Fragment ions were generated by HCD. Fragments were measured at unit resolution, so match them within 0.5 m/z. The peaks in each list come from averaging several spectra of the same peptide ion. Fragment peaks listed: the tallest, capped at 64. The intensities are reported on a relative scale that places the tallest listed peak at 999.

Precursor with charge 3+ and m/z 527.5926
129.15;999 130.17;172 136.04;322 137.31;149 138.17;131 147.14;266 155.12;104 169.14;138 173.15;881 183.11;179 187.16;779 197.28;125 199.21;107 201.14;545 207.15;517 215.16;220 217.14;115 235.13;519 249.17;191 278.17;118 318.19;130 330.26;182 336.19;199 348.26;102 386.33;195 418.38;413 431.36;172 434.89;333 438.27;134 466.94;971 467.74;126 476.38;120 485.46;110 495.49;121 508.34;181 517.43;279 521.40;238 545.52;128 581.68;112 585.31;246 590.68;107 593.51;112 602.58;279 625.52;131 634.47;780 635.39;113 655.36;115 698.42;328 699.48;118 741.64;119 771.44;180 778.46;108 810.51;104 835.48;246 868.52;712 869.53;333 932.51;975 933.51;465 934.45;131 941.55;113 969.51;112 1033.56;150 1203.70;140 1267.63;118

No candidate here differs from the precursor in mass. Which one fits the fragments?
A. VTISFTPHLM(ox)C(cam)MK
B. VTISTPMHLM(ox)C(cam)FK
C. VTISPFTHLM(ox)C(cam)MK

A
Compare the matched b and y ions: 16 for A, 6 for B and 12 for C.

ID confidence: firm
Fragment assignments: 129.15 (y1-H2O) | 932.51 (y7) | 466.94 (y7²⁺) | 173.15 (a2) | 634.47 (y10²⁺) | 201.14 (b2) | 933.51 (y7 isotope) | 418.38 (y6²⁺) | 698.42 (y5) | 517.43 (y8²⁺) | 147.14 (y1) | 835.48 (y6) | 585.31 (y4) | 508.34 (y8-H2O²⁺) | 183.11 (b2-H2O) | 1033.56 (y8) | 438.27 (y3) | 625.52 (y10-H2O²⁺) | 741.64 (y12²⁺) | 278.17 (y2) | 699.48 (y5 isotope) | 1267.63 (y10)